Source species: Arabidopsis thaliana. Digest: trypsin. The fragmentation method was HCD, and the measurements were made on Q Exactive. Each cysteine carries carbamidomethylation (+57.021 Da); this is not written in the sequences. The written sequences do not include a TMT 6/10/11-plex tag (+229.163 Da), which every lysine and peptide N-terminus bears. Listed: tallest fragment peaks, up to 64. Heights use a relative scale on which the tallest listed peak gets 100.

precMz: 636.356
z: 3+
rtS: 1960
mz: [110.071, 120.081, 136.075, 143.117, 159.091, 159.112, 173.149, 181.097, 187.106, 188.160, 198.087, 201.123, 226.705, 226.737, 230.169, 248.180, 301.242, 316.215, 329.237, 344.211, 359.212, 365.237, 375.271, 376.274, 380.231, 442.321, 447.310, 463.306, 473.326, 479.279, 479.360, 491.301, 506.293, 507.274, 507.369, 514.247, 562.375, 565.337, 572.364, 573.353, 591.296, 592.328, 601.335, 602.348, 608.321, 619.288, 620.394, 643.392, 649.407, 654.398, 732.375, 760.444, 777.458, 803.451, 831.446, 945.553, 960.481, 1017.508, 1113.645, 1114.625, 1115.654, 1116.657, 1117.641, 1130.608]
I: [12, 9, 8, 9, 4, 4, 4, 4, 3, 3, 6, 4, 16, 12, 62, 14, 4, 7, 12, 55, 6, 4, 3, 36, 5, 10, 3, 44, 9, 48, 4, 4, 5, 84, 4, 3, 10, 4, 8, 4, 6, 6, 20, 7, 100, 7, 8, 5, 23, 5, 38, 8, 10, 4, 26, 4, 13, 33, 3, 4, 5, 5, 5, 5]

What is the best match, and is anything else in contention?
ELEMVEGIQSVSK, probability 0.99

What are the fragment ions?
intact tag (230.169), b_1 (359.212), y_1 (376.274), y_5-H2O++ (380.231), y_2 (463.306), y_3 (562.375), b_3 (601.335), b_3 isotope (602.348), y_4 (649.407), b_4 (732.375), y_5-NH3 (760.444), y_5 (777.458), a_5 (803.451), b_5 (831.446), b_6 (960.481), b_7 (1017.508), b_8 (1130.608)

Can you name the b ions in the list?
b1, b3, b4, b5, b6, b7 and b8.

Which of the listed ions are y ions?
y1, y2, y3, y4 and y5.

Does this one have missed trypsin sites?
The peptide contains none.

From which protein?
F13K23.5 protein (F13K23.5, Q9LPW9), residues 702 to 714 (shared; other genes: 4).